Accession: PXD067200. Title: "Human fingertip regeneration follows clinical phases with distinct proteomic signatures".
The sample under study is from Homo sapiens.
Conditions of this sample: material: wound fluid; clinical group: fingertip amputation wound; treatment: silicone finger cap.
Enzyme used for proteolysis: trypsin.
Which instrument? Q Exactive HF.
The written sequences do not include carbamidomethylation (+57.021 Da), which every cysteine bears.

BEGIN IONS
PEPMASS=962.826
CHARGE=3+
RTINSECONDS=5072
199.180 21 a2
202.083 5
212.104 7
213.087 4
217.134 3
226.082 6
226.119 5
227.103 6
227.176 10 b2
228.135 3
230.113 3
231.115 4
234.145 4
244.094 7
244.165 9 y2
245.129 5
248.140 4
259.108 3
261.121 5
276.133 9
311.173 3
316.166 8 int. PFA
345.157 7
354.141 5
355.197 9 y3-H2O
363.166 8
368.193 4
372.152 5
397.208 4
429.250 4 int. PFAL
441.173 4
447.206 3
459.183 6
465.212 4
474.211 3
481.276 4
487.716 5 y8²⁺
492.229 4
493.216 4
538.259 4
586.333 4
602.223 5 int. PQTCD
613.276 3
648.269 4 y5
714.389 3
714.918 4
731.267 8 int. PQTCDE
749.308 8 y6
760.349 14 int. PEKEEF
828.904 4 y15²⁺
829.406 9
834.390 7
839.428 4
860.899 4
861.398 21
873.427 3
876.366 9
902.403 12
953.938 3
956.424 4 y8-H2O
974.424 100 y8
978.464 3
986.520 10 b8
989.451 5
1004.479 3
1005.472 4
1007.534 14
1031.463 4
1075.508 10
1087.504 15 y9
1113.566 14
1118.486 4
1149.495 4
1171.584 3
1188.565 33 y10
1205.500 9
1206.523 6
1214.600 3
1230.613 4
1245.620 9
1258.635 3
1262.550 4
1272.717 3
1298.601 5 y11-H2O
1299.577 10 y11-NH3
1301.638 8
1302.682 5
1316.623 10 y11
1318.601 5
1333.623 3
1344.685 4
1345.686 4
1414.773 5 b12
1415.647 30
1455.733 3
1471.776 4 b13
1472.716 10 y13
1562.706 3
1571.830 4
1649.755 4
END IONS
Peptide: ILPEKEEFPFALGVQTLPQTCDEPK [99%]
Chemical formula: C131H204N30O41S; Backbone bonds with an ion: 12 of 24; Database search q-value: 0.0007; Protein: Alpha-2-macroglobulin (A2M, P01023); Measured neutral mass: 2885.456 Da